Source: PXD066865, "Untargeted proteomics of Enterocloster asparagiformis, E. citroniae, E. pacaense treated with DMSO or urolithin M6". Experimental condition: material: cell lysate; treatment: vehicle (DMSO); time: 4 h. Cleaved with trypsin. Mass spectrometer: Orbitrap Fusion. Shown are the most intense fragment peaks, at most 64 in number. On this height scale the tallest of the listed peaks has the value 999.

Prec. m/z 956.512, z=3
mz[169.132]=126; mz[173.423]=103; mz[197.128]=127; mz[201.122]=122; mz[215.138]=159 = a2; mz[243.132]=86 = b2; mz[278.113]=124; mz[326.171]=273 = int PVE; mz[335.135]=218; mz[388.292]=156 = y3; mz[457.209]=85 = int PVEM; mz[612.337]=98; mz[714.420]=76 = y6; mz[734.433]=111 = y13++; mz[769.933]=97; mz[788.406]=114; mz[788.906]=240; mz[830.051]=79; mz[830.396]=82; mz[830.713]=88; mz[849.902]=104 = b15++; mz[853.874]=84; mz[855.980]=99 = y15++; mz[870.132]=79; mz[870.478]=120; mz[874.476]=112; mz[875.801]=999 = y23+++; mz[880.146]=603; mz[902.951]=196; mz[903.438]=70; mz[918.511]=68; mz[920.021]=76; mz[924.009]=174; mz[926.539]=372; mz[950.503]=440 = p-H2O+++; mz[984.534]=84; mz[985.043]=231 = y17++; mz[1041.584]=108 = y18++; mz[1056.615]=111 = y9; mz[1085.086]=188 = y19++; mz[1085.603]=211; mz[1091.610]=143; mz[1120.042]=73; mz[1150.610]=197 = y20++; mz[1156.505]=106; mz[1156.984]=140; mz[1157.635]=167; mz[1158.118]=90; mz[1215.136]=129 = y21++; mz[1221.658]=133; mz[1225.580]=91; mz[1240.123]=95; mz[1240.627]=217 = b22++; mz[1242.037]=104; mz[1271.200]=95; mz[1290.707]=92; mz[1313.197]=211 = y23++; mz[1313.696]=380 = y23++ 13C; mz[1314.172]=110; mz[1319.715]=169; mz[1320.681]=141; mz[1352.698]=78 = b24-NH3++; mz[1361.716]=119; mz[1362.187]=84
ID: ELPVEMSIEEKDGQIIVSRPNDLKK
P(correct): 0.99
PTMs: none; Formula: C124H211N33O42S; Theoretical neutral mass: 2866.5110 Da; Bonds covered: 12 of 24; From protein: Large ribosomal subunit protein uL6 (rplF, C0CVH2); Taxon: [Clostridium] asparagiforme; Order not fixed by the main ion series: E1-L2, P3-V4, K11-D12, G13-I15, V17-R19, P20-D22, L23-K25